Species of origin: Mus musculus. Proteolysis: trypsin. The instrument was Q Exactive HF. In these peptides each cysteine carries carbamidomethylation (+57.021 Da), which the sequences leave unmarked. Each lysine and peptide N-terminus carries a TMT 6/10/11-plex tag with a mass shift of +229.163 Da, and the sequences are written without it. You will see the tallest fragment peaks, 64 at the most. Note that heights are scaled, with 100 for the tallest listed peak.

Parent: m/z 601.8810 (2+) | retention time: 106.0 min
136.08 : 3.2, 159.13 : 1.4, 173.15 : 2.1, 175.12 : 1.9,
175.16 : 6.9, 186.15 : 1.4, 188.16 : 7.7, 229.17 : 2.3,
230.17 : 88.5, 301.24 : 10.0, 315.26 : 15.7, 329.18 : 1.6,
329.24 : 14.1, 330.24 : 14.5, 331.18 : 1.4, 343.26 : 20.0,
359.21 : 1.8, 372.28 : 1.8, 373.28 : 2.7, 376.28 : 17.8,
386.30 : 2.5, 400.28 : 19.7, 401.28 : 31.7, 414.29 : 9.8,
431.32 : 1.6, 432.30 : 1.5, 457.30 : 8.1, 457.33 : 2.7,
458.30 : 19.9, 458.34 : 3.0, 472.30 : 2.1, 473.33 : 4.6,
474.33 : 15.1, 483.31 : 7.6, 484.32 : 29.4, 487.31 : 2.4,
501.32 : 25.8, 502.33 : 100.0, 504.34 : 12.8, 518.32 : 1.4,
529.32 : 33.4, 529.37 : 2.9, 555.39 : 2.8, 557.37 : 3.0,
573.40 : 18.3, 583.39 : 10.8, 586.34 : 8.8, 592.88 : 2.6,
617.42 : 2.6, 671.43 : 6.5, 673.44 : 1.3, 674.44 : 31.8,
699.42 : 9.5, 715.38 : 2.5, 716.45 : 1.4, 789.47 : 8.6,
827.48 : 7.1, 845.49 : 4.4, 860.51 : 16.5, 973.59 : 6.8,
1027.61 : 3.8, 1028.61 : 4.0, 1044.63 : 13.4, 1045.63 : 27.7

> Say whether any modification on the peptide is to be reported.
None.

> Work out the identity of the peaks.
y1 at 376.28 | y2 at 504.34 | y3 at 617.42 | y4 at 674.44 | y5 at 789.47 | y6 at 860.51 | b1 at 343.26 | b2 at 414.29 | b3 at 529.32 | b4 at 586.34 | b5 at 699.42 | b6 at 827.48 | y2-NH3 at 487.31 | a1 at 315.26 | a2 at 386.30 | a3 at 501.32 | a5 at 671.43 | precursor-H2O^2 at 592.88 | whole tag at 230.17

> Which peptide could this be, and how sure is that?
LADGLQK, 99%

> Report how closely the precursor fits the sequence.
m/z calculated: 601.8791. Resulting error: +3.2 ppm.

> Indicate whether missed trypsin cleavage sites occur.
No, none.

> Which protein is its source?
Junction plakoglobin (Jup, Q02257), residues 266 to 272.